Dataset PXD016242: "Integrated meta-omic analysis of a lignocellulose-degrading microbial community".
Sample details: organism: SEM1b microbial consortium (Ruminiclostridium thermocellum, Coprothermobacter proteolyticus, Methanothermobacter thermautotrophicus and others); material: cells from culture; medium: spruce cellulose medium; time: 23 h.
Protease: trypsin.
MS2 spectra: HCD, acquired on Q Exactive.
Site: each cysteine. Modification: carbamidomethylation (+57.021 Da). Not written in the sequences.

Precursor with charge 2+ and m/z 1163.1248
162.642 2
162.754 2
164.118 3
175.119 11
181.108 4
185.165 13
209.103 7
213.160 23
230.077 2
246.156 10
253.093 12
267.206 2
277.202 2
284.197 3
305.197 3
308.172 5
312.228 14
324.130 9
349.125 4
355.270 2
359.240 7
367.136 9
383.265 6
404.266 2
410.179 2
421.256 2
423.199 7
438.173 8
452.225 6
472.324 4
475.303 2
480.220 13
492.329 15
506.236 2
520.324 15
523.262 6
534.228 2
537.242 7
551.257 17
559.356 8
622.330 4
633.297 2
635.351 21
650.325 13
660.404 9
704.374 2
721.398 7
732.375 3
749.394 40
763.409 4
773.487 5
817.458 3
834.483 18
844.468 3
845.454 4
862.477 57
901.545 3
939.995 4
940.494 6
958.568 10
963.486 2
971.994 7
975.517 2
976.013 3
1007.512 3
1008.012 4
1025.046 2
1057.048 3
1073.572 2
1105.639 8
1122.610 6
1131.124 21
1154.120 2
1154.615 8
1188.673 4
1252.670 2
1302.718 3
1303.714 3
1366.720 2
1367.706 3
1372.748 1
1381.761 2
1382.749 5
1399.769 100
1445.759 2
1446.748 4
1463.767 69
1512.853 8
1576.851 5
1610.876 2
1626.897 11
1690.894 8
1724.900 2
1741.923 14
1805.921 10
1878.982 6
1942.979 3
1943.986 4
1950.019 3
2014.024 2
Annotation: 1399.769 = y13-64, 1463.767 = y13, 862.477 = b8, 749.394 = b7, 213.160 = b2, 635.351 = b6, 1131.124 = precursor-64^2, 834.483 = a8, 520.324 = b5, 492.329 = a5, 312.228 = b3, 1741.923 = y16-64, 480.220 = internal HDNI, 185.165 = a2, 253.093 = internal HD, 1626.897 = y15-64, 175.119 = y1, 958.568 = y9, 246.156 = y2, 1805.921 = y16, 367.136 = internal HDN, 660.404 = y6, 324.130 = internal AHD, 559.356 = y5, 438.173 = internal AHDN, 1105.639 = y10, 1690.894 = y15, 1154.615 = precursor-17^2, 1512.853 = y14-64, 209.103 = internal AH, 721.398 = a7, 971.994 = y17^2, 359.240 = y3, 423.199 = internal VAHD, 940.494 = y17-64^2 M+1, 383.265 = b4, 1878.982 = y17-64, 773.487 = y7, 308.172 = internal VAH, 1576.851 = y14, 1943.986 = y17 M+1, 939.995 = y17-64^2, 181.108 = internal AH-28, 1446.748 = y13-17, 1008.012 = y18^2 M+1, 1188.673 = y11-64, 845.454 = b8-17, 472.324 = y4, 1303.714 = y12-64 M+1, 1057.048 = y19^2, 1302.718 = y12-64, 1942.979 = y17, 1950.019 = y18-64, 1007.512 = y18^2, 976.013 = y18-64^2 M+1, 844.468 = b8-18, 901.545 = y8, 284.197 = internal IVA, 1445.759 = y13-18, 1252.670 = y11, 421.256 = internal IVAH, 1366.720 = y12, 355.270 = a4, 1025.046 = y19-64^2, 1073.572 = b10, 963.486 = y17-17^2, 975.517 = y18-64^2, 1154.120 = precursor-18^2, 230.077 = internal DN, 2014.024 = y18
Assignment: VIVAHDNIPNM[Oxidation]FGQITSLIAR, probability 99%
PTMs: oxidation on M11
Monoisotopic mass: 2324.2311 Da
Explained intensity: 87%
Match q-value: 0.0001
Neutral mass: 2324.235 Da
Order not fixed by the main ion series: V1-I2